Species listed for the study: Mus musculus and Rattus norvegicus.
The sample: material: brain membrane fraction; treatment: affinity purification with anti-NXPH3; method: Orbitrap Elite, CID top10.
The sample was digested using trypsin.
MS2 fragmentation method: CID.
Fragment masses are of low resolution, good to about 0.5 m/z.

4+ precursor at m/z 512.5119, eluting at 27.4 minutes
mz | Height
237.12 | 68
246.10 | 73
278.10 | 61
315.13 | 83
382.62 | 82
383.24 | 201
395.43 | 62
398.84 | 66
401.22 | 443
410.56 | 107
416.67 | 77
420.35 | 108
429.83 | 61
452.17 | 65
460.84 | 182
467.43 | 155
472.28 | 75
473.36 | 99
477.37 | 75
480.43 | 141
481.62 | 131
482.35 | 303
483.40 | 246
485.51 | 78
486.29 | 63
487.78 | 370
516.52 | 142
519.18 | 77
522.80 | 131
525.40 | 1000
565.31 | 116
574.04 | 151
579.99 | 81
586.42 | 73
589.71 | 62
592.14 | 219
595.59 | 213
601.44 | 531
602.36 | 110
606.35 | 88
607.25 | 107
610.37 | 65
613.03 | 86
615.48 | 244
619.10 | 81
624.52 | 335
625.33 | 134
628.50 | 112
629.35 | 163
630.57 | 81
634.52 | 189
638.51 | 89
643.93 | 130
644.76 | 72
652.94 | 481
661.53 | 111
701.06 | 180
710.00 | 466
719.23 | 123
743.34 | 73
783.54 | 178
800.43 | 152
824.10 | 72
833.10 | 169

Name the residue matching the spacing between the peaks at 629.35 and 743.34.
Subtraction gives 113.99, which matches the residue mass of asparagine (N) (114.04).

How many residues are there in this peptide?
Its length is 17 residues.

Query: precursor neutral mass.
M = (m/z − 1.00728) × 4 = 2046.018 Da.

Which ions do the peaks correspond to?
237.12	b2-NH3+
246.10	y2+
383.24	y3+
460.84	b7++
482.35	y4+
525.40	b8++
574.04	b9++
601.44	b15+++
615.48	b10-H2O++
624.52	b10++
629.35	y5+
652.94	b11++
710.00	b12++
743.34	y6+
783.54	b13++
800.43	y7+
824.10	b14-H2O++
833.10	b14++

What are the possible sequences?
RPHRPFEEPTGNM[Oxidation]VHVK
Probability: 0.99